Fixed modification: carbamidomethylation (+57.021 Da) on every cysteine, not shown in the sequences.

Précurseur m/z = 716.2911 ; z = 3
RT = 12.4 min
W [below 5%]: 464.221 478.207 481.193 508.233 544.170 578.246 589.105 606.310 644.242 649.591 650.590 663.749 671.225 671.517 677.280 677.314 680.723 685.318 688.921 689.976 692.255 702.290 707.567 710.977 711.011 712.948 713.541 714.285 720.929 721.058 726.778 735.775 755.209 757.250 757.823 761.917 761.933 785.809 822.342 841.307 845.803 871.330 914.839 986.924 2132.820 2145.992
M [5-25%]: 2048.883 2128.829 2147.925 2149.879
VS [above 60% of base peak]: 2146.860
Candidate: LSSSSGSASDRTSS(ph)NPFS(ph)GR (very low); else LSSSSGSASDRTS(ph)S(ph)NPFSGR (very low); else LSSSSGSASDRTS(ph)SNPFS(ph)GR (very low)
The peaks do not settle the modification site.
Peak labels under the best match: y11++ at 692.255; y12++ +S at 735.775; b8 at 677.314; y12-H2O++ at 726.778

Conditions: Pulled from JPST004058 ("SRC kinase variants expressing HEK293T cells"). The sample analysed here came from Homo sapiens. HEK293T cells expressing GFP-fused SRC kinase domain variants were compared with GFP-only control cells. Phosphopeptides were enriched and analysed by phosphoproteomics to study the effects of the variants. Sample conditions: strain: HEK293T; material: cell lysate; extract: TiO2 phosphopeptide enrichment. Proteins were subjected to digestion with trypsin.